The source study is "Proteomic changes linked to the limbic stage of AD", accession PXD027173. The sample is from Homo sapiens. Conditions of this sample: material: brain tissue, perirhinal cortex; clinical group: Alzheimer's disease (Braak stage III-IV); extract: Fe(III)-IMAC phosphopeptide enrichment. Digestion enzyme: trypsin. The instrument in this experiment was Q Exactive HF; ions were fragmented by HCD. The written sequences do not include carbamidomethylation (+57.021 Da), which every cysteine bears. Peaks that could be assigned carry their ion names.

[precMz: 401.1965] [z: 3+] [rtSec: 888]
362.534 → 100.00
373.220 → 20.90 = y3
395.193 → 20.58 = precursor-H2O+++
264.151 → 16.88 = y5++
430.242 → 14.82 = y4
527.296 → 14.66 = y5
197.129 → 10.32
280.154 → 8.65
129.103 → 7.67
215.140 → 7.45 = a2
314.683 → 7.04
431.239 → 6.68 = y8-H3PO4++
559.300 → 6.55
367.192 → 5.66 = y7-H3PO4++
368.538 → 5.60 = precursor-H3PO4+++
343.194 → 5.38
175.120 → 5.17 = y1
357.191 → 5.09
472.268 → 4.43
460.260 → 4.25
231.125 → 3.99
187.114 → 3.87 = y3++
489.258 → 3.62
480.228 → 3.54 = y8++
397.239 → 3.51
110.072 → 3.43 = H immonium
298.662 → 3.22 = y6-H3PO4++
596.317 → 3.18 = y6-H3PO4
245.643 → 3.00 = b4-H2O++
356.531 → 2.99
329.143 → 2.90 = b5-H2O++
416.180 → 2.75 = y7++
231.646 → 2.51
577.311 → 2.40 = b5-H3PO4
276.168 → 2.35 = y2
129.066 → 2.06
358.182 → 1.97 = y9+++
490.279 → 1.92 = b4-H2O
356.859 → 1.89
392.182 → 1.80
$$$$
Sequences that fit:
1) EIKHS[Phospho]PGPTR [firm]
PTMs: phosphorylation on S5 | Matched intensity: 46% | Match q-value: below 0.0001 | Observed mass: 1200.568 Da